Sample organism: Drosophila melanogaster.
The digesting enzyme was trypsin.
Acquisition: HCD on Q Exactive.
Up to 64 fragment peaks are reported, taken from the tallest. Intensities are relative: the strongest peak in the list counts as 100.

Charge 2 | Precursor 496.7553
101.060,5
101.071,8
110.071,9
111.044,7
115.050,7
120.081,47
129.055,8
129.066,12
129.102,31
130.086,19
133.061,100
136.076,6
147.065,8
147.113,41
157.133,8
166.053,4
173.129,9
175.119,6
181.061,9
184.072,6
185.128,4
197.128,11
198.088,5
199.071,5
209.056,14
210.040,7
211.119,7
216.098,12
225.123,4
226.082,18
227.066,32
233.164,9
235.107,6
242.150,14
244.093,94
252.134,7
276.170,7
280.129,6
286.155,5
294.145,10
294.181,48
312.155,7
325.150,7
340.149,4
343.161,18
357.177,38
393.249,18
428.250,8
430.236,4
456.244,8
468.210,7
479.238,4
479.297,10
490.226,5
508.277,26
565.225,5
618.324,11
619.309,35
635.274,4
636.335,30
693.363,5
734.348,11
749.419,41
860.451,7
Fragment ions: 101.071 immonium Q | 120.081 immonium F | 129.102 y1-H2O | 130.086 y1-NH3 | 147.113 y1 | 216.098 a2 | 226.082 b2-H2O | 227.066 b2-NH3 | 242.150 int. QI | 244.093 b2 | 276.170 y2-H2O | 294.181 y2 | 340.149 b3-NH3 | 343.161 int. QDV | 357.177 b3 | 393.249 y3 | 430.236 y7-H2O^2 | 456.244 int. IQDV | 468.210 b4-NH3 | 490.226 int. QDVF | 508.277 y4 | 618.324 y5-H2O | 619.309 y5-NH3 | 636.335 y5 | 749.419 y6 | 860.451 y7-NH3
Ranking:
* DQIQDVFK: 99%
Mods: none; Molecular formula: C44H69N11O15; Theoretical neutral mass: 991.4975 Da; Mass error: -1.4 ppm; Explained intensity: 63%; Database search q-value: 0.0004; Neutral mass: 991.496 Da